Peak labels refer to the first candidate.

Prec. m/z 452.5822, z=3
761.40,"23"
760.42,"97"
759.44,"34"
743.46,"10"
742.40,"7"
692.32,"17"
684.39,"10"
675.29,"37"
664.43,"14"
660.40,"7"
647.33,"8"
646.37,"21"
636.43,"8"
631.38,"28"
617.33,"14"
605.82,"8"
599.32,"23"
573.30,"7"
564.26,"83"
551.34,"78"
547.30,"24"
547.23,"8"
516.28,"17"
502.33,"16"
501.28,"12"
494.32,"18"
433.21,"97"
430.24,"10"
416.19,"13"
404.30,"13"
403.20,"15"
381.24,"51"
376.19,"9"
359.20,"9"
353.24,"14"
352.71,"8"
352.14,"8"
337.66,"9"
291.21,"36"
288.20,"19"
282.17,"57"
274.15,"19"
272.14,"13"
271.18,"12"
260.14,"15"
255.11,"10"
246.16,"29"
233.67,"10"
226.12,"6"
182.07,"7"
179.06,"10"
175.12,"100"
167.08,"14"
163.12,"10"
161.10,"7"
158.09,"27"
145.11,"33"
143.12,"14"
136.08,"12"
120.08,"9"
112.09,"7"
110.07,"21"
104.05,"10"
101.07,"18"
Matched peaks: 175.12 y1 +R, 376.19 y3 +SN, 433.21 y4 +G, 564.26 y5 +M, 692.32 y6 +Q, 282.17 b1 +(+144.10)-H, 381.24 b2 +V, 494.32 b3 +I, 551.34 b4 +G, 664.43 b5 +L, 158.09 y1-NH3, 272.14 y2-NH3, 416.19 y4-NH3, 547.23 y5-NH3, 675.29 y6-NH3, 337.66 y6-H2O++, 353.24 a2, 636.43 a5, 101.07 Imm-Q, 104.05 Imm-M, 110.07 Imm-H, 112.09 Imm-R-NH3, 145.11 intact tag
Putative IDs:
- (+144.10)-HVIGLQMGSNR	secure
Modifications: an iTRAQ 4-plex tag on the N-terminus
Elemental formula: C54[13C]3H98N19[15N]O16S
Monoisotopic mass: 1354.7261 Da
Error: -1.0 ppm
Share of listed intensity explained: 53%
From protein: Transgelin (Tagln, P37804)
Position in protein: 173-183
Precursor neutral mass: 1354.725 Da
Residues the ladder does not order: S9-N10

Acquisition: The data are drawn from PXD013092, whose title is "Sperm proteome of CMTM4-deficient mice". Source species: Mus musculus. Sample details: material: sperm; itraq mix: Cmtm4 knockout and wild type. Protein cleavage by trypsin. Instrument for these spectra: Q Exactive.